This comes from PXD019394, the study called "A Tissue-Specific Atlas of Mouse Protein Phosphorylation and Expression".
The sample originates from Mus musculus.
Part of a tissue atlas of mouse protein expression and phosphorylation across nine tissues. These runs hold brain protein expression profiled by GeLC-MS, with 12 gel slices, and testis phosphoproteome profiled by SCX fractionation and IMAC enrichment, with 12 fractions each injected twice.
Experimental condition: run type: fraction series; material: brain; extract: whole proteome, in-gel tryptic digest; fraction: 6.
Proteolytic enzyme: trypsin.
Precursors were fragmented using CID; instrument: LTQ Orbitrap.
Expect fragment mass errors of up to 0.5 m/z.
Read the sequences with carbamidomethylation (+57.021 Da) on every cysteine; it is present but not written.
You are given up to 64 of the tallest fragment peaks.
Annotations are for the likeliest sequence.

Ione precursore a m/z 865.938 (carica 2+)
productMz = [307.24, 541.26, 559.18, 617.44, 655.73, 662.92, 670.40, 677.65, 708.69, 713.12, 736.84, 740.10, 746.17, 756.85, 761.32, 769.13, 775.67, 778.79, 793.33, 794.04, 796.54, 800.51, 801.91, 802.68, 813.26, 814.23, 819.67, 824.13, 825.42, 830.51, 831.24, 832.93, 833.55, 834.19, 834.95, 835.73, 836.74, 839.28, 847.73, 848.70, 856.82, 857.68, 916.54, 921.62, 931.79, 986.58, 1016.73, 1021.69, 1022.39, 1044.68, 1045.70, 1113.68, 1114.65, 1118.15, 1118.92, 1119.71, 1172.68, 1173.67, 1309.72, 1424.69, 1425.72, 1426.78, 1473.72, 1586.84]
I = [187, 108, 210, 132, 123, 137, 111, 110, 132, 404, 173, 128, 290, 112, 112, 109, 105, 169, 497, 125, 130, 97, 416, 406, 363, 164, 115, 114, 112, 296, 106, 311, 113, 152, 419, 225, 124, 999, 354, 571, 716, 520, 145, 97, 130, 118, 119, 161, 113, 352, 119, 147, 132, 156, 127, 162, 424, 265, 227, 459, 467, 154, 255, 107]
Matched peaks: 307.24 is y2 +CK, 559.18 is y4 +HD, 617.44 is b5, 761.32 is b7 +GS, 1044.68 is b10 +GLL, 1172.68 is b11 +Q, 1309.72 is b12 +H, 1424.69 is b13 +D, 713.12 is b13(2+), 541.26 is y4-18, 800.51 is y6 or b8-18, 856.82 is precursor-18(2+), 1045.70 is b10+i, 1173.67 is b11+i, 1425.72 is b13+i
Rank 1: RAEFLGSGLLQHDCK
Reliability: almost certain
Modified residues: only the fixed ones
Formula: C74H119N23O23S
Share of listed intensity explained: 29%
Cleavages seen: 6 of 14
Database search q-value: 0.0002
Protein match: Long-chain-fatty-acid--CoA ligase 6 (Acsl6, Q91WC3)
Taxon: Mus musculus
Observed mass: 1729.861 Da
Order not fixed by the main ion series: R1-L5, G6-S7, G8-L10, C14-K15